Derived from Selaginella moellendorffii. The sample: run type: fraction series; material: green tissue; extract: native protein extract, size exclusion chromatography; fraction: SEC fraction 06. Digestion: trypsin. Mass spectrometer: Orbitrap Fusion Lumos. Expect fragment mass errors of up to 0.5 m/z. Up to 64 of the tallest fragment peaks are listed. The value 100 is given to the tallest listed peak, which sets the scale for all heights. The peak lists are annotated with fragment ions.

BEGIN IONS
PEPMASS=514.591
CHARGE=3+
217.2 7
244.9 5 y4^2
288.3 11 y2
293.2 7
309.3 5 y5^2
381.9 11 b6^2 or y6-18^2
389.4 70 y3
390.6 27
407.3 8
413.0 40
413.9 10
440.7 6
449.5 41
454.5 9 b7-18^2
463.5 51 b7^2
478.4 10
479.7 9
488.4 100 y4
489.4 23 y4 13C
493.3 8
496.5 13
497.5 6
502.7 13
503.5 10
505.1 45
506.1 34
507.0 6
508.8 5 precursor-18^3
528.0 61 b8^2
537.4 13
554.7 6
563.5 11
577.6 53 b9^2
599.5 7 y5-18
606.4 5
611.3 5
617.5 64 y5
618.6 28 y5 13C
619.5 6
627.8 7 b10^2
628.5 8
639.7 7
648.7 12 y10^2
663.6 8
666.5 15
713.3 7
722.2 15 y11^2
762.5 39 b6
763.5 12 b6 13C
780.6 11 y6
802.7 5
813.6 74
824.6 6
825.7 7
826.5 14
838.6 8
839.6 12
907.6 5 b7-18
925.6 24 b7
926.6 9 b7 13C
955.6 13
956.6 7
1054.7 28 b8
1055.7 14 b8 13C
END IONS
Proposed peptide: VFRDDEYEVTLR
Certainty: high, 99%
Elemental formula: C68H104N18O23
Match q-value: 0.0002
From protein: TF-B3 domain-containing protein (SELMODRAFT_445871, D8SLZ0)
Location: 8-19
Organism: Selaginella moellendorffii
Measured neutral mass: 1540.751 Da
Residues the ladder does not order: R3-E6, L11-R12